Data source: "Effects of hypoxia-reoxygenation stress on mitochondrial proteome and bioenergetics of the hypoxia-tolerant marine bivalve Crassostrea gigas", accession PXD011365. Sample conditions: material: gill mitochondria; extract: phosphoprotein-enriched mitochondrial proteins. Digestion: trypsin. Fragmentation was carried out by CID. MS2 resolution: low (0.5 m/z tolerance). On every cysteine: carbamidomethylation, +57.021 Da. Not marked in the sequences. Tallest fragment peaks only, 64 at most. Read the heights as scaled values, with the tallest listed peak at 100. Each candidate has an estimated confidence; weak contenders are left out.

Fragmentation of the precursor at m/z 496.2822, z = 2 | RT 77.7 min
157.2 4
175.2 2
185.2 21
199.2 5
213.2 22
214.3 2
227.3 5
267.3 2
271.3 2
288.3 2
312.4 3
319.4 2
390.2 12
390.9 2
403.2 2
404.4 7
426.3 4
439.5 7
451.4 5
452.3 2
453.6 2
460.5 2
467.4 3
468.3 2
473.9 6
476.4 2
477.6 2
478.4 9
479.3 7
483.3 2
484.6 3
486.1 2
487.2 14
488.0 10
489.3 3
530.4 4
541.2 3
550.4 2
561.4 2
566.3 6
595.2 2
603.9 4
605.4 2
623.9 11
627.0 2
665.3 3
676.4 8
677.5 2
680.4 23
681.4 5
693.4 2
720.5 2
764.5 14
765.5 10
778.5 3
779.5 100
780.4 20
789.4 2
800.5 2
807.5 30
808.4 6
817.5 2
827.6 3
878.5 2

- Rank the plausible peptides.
  LVVNDYLR
How sure: confident

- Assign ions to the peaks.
  779.5 y6, 680.4 y5, 213.2 b2, 185.2 a2, 780.4 y6 isotope, 487.2 precursor-H2O++, 390.2 y6++, 676.4 a6, 566.3 y4, 451.4 y3, 681.4 y5 isotope, 426.3 b4, 157.2 y1-H2O, 312.4 b3, 271.3 y2-NH3, 817.5 b7, 288.3 y2, 878.5 y7, 452.3 y3 isotope, 800.5 b7-NH3, 175.2 y1

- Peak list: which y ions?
  y1, y2, y3, y4, y5, y6 and y7.

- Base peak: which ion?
  At m/z 779.5: y6, corresponding to the last 6 residues (VNDYLR), charge 1+.

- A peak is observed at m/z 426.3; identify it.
  The signal at m/z 426.3 is annotated b4: the first 4 residues (LVVN), charge 1+.